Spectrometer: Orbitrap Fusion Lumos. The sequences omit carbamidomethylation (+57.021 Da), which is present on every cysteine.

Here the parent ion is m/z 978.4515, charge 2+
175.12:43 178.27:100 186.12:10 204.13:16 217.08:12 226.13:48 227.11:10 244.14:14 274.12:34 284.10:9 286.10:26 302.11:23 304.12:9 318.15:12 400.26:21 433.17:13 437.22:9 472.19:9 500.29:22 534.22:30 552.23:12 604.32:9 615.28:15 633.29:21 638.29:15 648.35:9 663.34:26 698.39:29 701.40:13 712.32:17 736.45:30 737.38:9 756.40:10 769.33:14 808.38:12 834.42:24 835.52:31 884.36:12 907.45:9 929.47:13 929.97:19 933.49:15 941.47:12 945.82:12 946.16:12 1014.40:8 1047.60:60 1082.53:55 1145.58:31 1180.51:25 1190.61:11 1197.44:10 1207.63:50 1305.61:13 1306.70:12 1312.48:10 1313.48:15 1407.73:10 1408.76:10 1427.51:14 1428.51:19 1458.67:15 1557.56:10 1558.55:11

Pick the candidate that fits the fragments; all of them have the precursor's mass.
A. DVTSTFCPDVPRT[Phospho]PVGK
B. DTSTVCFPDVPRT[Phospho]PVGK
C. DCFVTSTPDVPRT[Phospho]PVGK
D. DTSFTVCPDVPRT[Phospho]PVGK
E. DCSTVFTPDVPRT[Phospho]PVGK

D (DTSFTVCPDVPRT[Phospho]PVGK). Tally of matched b and y ions: 7 for A, 8 for B, 6 for C, 10 for D and 6 for E.

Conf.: 99%
Annotated peaks: y10-H3PO4 at 1047.60 | y11-H3PO4 at 1207.63 | y10 at 1145.58 | y8-H3PO4 at 835.52 | y7-H3PO4 at 736.45 | b5-H2O at 534.22 | b3-H2O at 286.10 | y7 at 834.42 | y4 at 400.26 | b6-H2O at 633.29 | precursor-H3PO4++ isotope at 929.97 | y2 at 204.13 | y8 at 933.49 | b13-H3PO4 at 1458.67 | b4-H2O at 433.17 | y11 at 1305.61 | precursor-H3PO4++ at 929.47 | b2 at 217.08 | b5 at 552.23 | y12-H3PO4 at 1306.70 | y13-H3PO4 isotope at 1408.76 | y13-H3PO4 at 1407.73 | y2-H2O at 186.12 | VCPD internal at 472.19 | y6 at 737.38 | b3 at 304.12 | y11-H3PO4++ at 604.32